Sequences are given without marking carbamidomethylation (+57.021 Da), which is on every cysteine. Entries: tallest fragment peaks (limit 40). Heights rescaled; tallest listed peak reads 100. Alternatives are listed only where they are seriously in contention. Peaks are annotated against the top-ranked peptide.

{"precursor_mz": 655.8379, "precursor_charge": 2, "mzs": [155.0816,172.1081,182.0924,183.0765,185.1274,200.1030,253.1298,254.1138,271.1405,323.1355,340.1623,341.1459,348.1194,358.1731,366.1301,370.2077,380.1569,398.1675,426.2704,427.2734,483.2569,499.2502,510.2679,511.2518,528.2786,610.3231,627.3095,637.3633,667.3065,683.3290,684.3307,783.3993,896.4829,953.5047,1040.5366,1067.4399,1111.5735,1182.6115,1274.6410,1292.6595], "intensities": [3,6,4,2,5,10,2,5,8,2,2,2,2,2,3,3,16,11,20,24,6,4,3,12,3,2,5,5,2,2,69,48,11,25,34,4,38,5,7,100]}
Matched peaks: 684.3307 = y6; 783.3993 = y7; 1111.5735 = y11; 1040.5366 = y10; 953.5047 = y9; 511.2518 = b6-NH3; 398.1675 = b5-NH3; 896.4829 = y8; 200.1030 = b2; 271.1405 = b3; 172.1081 = a2; 1182.6115 = y12; 185.1274 = y1; 627.3095 = y5; 254.1138 = b3-NH3; 182.0924 = b2-H2O; 499.2502 = y4; 528.2786 = b6; 510.2679 = b6-H2O; 370.2077 = y3; 610.3231 = b7-NH3; 253.1298 = b3-H2O; 341.1459 = b4-NH3; 358.1731 = b4; 667.3065 = y6-NH3; 340.1623 = b4-H2O; 183.0765 = b2-NH3
Peptide call: QAASGLVGQENAR[+10.0083]
Reliability: near certain, 99%
Theoretical neutral mass: 1309.6614 Da
Error: -0.1 ppm
Protein: RuvB-like 1 (RUVBL1, Q9Y265)
Protein positions: 34-46
Protein's organism: Homo sapiens

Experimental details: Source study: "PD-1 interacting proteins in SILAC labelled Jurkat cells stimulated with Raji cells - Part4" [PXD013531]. The origin of the sample is Homo sapiens. Recorded for this sample: strain: Jurkat T cells with heavy-labelled Raji B cells; material: PD-1-OST affinity-purified complexes from cell lysate; extract: Strep-Tactin affinity purification. Proteolysis: trypsin. Tandem mass spectra were obtained on Orbitrap Fusion Lumos. Charge deconvolution was applied to those fragments whose charge was readable.